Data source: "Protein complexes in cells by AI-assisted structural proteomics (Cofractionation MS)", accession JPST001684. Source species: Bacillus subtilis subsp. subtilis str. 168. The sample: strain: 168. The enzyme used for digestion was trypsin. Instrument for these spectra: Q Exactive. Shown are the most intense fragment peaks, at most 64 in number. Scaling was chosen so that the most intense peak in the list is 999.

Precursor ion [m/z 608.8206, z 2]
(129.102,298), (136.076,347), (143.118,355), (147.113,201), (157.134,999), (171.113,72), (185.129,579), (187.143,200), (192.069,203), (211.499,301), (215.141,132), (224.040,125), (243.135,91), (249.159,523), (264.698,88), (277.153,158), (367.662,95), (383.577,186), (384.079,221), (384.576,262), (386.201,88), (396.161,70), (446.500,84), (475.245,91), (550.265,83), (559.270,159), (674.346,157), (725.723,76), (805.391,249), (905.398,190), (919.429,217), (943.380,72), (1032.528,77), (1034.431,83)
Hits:
#1 LALNMAQAEQK (0.99)
PTMs: none | Precursor mass error: -1.2 ppm | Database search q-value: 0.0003 | Protein: Regulatory protein RapC (rapC, P94415) | Species: Bacillus subtilis | Observed mass: 1215.627 Da
Ions assigned: 129.102: y1-H2O, 147.113: y1, 157.134: a2, 185.129: b2, 386.201: y3-H2O, 674.346: y6, 805.391: y7, 919.429: y8